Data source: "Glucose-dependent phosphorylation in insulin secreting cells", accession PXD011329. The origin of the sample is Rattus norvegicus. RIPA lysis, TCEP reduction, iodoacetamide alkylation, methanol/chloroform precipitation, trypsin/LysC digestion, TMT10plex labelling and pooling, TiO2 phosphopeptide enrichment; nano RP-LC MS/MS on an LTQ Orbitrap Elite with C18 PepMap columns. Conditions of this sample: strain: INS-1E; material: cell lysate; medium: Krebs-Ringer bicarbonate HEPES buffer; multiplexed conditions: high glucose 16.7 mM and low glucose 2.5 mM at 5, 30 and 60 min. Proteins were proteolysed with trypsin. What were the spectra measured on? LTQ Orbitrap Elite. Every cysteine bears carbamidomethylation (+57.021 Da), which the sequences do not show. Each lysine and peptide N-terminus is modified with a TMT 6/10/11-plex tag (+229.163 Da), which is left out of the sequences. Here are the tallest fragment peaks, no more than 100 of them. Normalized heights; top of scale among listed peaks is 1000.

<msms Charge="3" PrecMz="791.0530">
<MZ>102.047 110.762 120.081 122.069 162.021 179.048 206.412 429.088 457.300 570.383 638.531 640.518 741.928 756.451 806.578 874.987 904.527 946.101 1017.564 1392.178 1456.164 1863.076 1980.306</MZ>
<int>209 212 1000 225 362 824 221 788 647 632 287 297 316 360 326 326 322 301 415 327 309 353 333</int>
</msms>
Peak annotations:
179.048: y1
457.300: b2
570.383: b3
756.451: b5
1017.564: b7
120.081: imm F
Sequences that fit: {"NLIEGFNSPGQETTLNTFC": 0.90}
Theoretical neutral mass: 2370.1365 Da
Mass error: +0.3 ppm
Share of listed intensity explained: 41%
Bonds covered: 5 of 18
Protein: MAP7 domain-containing protein 2 (Map7d2, D4A4L4)
Protein positions: 745-763
Species: Rattus norvegicus
Precursor neutral mass: 2370.137 Da